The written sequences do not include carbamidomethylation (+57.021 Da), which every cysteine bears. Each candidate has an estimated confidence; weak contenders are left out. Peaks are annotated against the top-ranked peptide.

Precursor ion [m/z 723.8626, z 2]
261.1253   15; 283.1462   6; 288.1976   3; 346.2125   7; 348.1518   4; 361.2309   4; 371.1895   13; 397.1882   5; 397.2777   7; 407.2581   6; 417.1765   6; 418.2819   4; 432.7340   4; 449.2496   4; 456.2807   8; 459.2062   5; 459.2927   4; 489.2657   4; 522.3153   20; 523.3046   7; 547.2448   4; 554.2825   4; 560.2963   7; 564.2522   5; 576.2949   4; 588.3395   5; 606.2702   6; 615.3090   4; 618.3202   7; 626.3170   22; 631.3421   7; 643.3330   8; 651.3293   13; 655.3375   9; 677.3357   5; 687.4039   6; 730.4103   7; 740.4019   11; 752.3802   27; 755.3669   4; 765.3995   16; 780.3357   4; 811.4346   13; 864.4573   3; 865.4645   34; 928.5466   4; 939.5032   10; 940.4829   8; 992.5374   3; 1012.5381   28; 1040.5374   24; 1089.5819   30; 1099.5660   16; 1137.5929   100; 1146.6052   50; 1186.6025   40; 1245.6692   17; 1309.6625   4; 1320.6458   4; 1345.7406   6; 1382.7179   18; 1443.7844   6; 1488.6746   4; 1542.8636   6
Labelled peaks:
1186.6025 y10
865.4645 y7
1012.5381 y8
752.3802 y6
1099.5660 y9
261.1253 b2
371.1895 b4-64
651.3293 y5
631.3421 b6-64
417.1765 b4-18
407.2581 y3
459.2062 int LTED
564.2522 b5-18
677.3357 b6-18
348.1518 b3
Peptide call: M[Oxidation]LSSFLTEDLFK
Confidence: 0.99
Monoisotopic mass: 1445.7112 Da
Mass error: -0.4 ppm
Share of listed intensity explained: 30%
From protein: Aminopeptidase N (Anpep, P97449)
Position in protein: 485-496
Species: Mus musculus
Precursor neutral mass: 1445.711 Da

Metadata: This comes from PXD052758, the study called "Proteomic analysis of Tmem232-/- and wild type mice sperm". The sample analysed here came from Mus musculus. Experimental condition: material: sperm from caudal epididymis; time: 8 weeks old; multiplexed genotypes: Tmem232 knockout and wild type. The proteins were cleaved with trypsin. The instrument used was timsTOF Pro. Note that fragments of known charge are reported as if singly charged.